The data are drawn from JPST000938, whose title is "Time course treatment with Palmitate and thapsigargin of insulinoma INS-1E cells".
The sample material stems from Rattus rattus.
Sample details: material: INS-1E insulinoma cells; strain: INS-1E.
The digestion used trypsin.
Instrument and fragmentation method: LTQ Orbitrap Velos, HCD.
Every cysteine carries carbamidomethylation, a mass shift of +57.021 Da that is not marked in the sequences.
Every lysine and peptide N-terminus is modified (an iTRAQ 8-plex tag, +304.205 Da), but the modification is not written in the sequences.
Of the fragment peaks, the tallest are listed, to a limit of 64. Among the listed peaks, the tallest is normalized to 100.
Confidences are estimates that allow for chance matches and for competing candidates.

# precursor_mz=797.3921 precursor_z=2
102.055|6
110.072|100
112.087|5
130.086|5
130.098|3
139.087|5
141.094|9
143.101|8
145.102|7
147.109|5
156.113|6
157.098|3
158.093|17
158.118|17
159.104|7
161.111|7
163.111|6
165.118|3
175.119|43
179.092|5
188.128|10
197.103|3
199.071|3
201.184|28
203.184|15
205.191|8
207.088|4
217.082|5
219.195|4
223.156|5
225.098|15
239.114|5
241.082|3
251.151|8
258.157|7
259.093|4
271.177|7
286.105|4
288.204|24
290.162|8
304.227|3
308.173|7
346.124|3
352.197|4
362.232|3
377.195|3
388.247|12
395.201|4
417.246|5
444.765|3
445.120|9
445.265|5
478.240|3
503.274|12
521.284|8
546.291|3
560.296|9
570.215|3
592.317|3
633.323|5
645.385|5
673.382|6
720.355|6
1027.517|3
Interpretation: M[Oxidation]DGLHSSEELR (confidence 0.99)
Mods: oxidation on M1
Monoisotopic mass: 1592.7771 Da
Matched intensity: 47%
Bond coverage: 7 of 10
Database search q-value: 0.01
Residues whose order the peaks leave open: M1-D2, G3-H5
Interpreted peaks:
102.055 Imm-E
110.072 Imm-H
112.087 Imm-R-NH3
158.093 y1-NH3
175.119 y1
271.177 y2-NH3
288.204 y2
308.173 internal GLH
346.124 internal SEE
395.201 internal GLHS
417.246 y3
503.274 b2-CH4SO
546.291 y4
560.296 b3-CH4SO
633.323 y5
673.382 b4-CH4SO
720.355 y6
1027.517 y9